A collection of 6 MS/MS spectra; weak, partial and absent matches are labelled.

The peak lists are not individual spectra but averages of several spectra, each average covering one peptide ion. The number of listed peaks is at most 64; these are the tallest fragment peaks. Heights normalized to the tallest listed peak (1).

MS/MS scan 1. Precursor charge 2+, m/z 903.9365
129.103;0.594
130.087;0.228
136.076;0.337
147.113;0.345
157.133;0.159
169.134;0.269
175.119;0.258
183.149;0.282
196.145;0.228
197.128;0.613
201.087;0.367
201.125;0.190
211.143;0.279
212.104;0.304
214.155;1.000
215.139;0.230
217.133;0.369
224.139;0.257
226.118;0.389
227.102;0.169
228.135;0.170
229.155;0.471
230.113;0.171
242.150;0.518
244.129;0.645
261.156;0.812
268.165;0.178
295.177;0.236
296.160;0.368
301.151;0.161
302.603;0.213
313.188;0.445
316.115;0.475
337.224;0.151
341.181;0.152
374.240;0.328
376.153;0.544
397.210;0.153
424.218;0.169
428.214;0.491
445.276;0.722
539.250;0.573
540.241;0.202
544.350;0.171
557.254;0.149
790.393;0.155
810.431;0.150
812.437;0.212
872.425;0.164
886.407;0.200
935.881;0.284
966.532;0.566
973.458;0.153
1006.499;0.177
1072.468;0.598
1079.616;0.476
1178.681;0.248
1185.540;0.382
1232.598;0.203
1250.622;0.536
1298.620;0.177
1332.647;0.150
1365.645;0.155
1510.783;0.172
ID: QLAEDPFNNW(triox)VALNK
Assignment confidence: 0.99
Explained intensity: 43%
Fragment matches:
| m/z | ion |
|---|---|
| 214.155 | a2 |
| 261.156 | y2 |
| 445.276 | y4 |
| 244.129 | y2-NH3 |
| 129.103 | y1-H2O |
| 539.250 | b5-H2O |
| 1250.622 | y10 |
| 242.150 | b2 |
| 316.115 | internal AED |
| 313.188 | b3 |
| 296.160 | b3-NH3 |
| 147.113 | y1 |
| 374.240 | y3 |
| 224.139 | b2-H2O |
| 295.177 | b3-H2O |
| 130.087 | y1-NH3 |
| 1006.499 | y8 |
| 544.350 | y5 |
| 424.218 | b4-H2O |
| 1365.645 | y11 |
| 557.254 | b5 |

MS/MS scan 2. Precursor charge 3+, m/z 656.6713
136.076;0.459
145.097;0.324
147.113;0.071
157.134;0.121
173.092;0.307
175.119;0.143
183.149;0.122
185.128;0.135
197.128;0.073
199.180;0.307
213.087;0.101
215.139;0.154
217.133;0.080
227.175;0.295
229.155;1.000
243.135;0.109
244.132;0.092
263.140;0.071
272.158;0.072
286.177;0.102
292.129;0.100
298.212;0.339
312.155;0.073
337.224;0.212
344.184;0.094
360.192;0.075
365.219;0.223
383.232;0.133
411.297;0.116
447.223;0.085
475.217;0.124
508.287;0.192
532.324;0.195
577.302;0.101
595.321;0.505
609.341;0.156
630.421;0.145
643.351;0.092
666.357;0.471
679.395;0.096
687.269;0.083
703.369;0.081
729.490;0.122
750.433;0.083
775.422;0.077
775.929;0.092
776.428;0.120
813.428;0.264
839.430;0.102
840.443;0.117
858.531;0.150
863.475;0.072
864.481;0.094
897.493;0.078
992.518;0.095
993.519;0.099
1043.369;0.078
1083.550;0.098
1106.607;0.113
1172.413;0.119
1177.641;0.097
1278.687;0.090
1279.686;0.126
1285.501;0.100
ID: MTDQQTIYQ(deam)EVSALLVK
Assignment confidence: 0.60
Alternative assignments: MTDQQ(deam)TIYQEVSALLVK (0.15); MTDQ(deam)QTIYQEVSALLVK (0.10)
The peaks do not settle the modification site.
Fragment matches, taking the likeliest candidate:
| m/z | ion |
|---|---|
| 229.155 | y2-NH3 |
| 136.076 | imm Y |
| 858.531 | y8 |
| 630.421 | y6 |
| 729.490 | y7 |
| 687.269 | b6-H2O |
| 147.113 | y1 |

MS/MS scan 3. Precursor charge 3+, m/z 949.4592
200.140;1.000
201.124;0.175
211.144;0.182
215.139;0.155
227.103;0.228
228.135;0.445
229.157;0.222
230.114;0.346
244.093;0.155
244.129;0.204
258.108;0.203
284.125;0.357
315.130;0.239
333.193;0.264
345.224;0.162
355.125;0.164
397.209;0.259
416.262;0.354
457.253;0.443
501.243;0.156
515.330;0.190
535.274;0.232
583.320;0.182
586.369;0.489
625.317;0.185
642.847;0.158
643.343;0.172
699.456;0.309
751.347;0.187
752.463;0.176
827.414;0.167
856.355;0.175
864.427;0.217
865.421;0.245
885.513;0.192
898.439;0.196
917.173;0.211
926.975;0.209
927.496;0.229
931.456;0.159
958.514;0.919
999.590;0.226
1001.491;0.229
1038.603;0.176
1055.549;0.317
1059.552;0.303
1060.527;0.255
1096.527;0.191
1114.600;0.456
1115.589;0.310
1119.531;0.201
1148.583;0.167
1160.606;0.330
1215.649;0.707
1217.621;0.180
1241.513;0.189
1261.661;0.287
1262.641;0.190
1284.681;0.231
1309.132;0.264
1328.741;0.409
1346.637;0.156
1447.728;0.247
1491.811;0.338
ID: QENYSAYAQ(deam)DALYLTDNWIAVAGIR
Assignment confidence: 0.75
Alternative assignments: Q(deam)ENYSAYAQDALYLTDNWIAVAGIR (0.15); QEN(deam)YSAYAQDALYLTDNWIAVAGIR (0.05)
The peaks do not settle the modification site.
Fragment matches, taking the likeliest candidate:
| m/z | ion |
|---|---|
| 1215.649 | y11 |
| 586.369 | y6 |
| 1114.600 | y10 |
| 228.135 | internal VAG |
| 1328.741 | y12 |
| 416.262 | y4 |
| 230.114 | a2 |
| 1491.811 | y13 |
| 1115.589 | y10+i |
| 699.456 | y7 |
| 999.590 | y9 |
| 258.108 | b2 |
| 515.330 | y5 |
| 856.355 | b7 |
| 355.125 | b3-NH3 |
| 345.224 | y3 |

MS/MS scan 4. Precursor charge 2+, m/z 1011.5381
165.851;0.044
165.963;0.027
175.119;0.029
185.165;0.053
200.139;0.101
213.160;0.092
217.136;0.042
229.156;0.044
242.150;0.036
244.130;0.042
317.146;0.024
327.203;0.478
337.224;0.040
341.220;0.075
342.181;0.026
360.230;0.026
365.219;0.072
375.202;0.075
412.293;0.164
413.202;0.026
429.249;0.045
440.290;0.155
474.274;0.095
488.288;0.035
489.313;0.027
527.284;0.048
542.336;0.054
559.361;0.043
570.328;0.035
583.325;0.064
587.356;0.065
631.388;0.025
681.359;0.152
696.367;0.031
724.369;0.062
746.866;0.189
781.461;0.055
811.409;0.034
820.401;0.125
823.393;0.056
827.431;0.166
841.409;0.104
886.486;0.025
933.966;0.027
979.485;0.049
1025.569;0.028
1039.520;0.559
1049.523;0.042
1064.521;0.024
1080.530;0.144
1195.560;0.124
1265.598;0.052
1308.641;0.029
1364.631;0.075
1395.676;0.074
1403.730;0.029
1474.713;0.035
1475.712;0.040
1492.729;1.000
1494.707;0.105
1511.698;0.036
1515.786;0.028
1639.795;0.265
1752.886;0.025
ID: VLNIFPSIDTGVC(diox)AASVRK
Assignment confidence: 0.90
Explained intensity: 20%
Fragment matches:
| m/z | ion |
|---|---|
| 327.203 | b3 |
| 412.293 | a4 |
| 440.290 | b4 |
| 213.160 | b2 |
| 587.356 | b5 |
| 542.336 | y5-H2O |
| 185.165 | a2 |
| 559.361 | a5 |
| 570.328 | b5-NH3 |
| 489.313 | y4 |
| 631.388 | y6 |

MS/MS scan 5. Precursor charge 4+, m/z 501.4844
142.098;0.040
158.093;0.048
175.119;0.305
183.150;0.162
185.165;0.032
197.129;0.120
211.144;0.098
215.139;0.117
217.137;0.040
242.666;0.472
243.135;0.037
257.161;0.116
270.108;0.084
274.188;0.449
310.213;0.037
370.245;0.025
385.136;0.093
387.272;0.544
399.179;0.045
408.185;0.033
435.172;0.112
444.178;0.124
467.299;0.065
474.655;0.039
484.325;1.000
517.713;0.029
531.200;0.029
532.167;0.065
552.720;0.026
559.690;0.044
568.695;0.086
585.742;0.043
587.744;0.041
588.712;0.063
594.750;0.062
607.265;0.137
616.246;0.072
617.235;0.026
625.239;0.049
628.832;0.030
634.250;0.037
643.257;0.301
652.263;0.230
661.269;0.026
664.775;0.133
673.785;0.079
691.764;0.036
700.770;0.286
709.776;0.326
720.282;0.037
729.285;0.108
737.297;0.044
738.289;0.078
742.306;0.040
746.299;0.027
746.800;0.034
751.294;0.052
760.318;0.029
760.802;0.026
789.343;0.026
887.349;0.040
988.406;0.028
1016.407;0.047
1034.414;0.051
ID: ELLSQYDFPGDDTPIVR and a potassium ion in place of a proton (+37.956 Da), position not fixed by the fragments
Assignment confidence: 0.90
Fragment matches:
| m/z | ion |
|---|---|
| 484.325 | y4 |
| 387.272 | y3 |
| 242.666 | y4^2 |
| 274.188 | y2 |
| 175.119 | y1 |
| 183.150 | internal PI-CO |
| 257.161 | y2-NH3 |
| 211.144 | internal PI |
| 385.136 | internal PGDD |
| 270.108 | internal PGD |
| 467.299 | y4-NH3 |
| 158.093 | y1-NH3 |
| 1016.407 | b8-H2O |
| 887.349 | b7 |
| 310.213 | internal PIV |
| 370.245 | y3-NH3 |

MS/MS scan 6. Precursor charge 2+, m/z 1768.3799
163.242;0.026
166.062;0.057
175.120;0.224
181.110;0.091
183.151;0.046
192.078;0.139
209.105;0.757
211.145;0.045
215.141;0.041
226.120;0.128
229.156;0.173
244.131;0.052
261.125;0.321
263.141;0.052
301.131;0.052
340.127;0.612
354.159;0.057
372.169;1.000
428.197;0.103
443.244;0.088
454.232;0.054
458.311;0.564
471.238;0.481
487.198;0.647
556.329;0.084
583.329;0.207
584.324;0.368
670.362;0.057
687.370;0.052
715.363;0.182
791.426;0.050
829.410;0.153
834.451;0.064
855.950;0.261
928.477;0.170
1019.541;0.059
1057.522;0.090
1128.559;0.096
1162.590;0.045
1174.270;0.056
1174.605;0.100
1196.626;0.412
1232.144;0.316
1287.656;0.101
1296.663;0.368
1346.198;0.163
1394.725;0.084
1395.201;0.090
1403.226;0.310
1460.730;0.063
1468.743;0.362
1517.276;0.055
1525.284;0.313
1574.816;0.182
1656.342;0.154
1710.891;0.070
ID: AHYVLMNVEAP(ox)QEVIDELETTFRFNDAVIR
Assignment confidence: 0.65
Alternative assignments: AHYVLM(ox)NVEAPQEVIDELETTFRFNDAVIR (0.30)
The peaks do not settle the modification site.
Fragment matches, taking the likeliest candidate:
| m/z | ion |
|---|---|
| 372.169 | b3 |
| 209.105 | b2 |
| 458.311 | y4 |
| 471.238 | b4 |
| 584.324 | b5 |
| 175.120 | y1 |
| 715.363 | b6 |
| 928.477 | b8 |
| 829.410 | b7 |
| 1128.559 | b10 |
| 181.110 | a2 |
| 1057.522 | b9 |
| 443.244 | a4 |
| 556.329 | a5 |
| 834.451 | y7 |
| 1019.541 | y17^2 |
| 354.159 | b3-H2O |
| 670.362 | y6-NH3 |
| 263.141 | internal YV |
| 687.370 | a6 |
| 301.131 | internal HY |

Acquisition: The sample was taken from Escherichia coli. Fragmentation | HCD.